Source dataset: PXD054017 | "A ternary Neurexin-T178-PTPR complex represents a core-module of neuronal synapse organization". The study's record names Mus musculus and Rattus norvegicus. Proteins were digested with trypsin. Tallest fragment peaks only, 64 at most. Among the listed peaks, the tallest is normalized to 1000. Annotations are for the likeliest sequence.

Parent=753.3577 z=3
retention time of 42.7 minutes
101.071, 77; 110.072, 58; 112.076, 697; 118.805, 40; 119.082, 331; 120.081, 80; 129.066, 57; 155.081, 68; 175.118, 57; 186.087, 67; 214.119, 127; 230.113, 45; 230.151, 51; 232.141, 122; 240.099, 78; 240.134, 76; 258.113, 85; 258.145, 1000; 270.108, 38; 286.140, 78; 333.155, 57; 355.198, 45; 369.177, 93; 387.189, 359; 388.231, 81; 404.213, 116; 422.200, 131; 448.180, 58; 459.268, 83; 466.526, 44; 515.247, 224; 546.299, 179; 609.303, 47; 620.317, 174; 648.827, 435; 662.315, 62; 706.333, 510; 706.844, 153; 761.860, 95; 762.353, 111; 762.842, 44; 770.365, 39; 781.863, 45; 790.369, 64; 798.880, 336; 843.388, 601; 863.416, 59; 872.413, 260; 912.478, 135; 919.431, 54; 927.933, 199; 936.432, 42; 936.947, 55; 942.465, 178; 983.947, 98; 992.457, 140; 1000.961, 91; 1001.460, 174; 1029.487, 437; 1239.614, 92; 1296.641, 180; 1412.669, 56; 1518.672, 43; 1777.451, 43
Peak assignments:
175.12	y1+ +R
232.14	y2+ +G
388.23	y4+ +GV
459.27	y5+ +A
546.30	y6+ +S
706.33	y7+ +C[Carbamidomethyl]
843.39	y8+ +H
422.20	y8++
942.47	y9+ +V
1029.49	y10+ +S
1239.61	y12+ +PI
620.32	y12++
1296.64	y13+ +G
648.83	y13++
770.37	y15++ +QD
798.88	y16++ +G
872.41	y17++ +F
936.43	y18++ +Q
1000.96	y19++ +E
258.15	b2+ +[Formyl]-TK
387.19	b3+ +E
515.25	b4+ +Q
662.32	b5+ +F
761.86	y15-NH3++
790.37	y16-NH3++
863.42	y17-H2O++
927.93	y18-NH3++
992.46	y19-NH3++
240.13	b2-H2O+
369.18	b3-H2O+
230.15	a2+
129.07	internal AG
155.08	internal GP
186.09	internal GQ
214.12	internal GVG
270.11	internal DGP
333.16	internal QFG
355.20	internal GPIS
448.18	internal FGQD
101.07	Q immonium
110.07	H immonium
120.08	F immonium
1001.46	y19++ isotope
Hits:
#1 [Formyl]-TKEQFGQDGPISVHC[Carbamidomethyl]SAGVGR | 0.45
#2 TK[Formyl]EQFGQDGPISVHC[Carbamidomethyl]SAGVGR | 0.45
Neutral mass: 2257.051 Da